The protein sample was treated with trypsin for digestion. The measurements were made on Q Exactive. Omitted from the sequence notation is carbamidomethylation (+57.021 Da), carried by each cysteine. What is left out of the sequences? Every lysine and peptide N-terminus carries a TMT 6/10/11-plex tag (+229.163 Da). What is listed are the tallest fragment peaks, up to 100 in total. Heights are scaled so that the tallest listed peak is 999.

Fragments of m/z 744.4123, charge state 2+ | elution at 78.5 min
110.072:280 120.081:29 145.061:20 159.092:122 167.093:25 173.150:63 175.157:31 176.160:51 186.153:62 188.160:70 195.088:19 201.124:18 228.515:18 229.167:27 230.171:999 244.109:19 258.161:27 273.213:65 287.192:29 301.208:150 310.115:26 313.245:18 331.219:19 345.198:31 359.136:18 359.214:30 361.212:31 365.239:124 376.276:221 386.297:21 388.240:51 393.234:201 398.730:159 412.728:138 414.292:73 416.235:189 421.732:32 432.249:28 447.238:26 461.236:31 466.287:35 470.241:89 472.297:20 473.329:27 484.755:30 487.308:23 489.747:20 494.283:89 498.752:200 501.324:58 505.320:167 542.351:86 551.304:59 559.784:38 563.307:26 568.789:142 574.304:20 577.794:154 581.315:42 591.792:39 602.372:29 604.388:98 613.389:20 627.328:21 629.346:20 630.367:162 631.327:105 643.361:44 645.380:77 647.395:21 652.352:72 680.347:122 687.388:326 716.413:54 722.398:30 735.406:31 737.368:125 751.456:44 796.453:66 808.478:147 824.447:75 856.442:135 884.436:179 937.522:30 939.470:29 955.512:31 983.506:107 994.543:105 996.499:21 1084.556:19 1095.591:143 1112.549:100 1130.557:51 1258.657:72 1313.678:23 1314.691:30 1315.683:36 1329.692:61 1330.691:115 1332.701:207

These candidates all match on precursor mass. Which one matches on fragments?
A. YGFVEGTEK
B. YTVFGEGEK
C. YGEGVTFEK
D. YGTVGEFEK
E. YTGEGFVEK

(E)
Matched b and y ions by option: 6 for A, 8 for B, 6 for C, 8 for D and 16 for E.

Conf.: near certain
Fragment matches: y1 +K (376.276), y2 +E (505.320), y3 +V (604.388), y4 +F (751.456), y5 +G (808.478), y6 +E (937.522), y7 +G (994.543), y8 +T (1095.591), b1 +Y (393.234), b2 +T (494.283), b3 +G (551.304), b4 +E (680.347), b5 +G (737.368), b6 +F (884.436), b7 +V (983.506), b8 +E (1112.549), y2-H2O (487.308), a1 (365.239), a2 (466.287), a4 (652.352), a6 (856.442), a7 (955.512), a8 (1084.556), precursor-H2O++ (735.406), Imm-F (120.081), cleaved tag (230.171)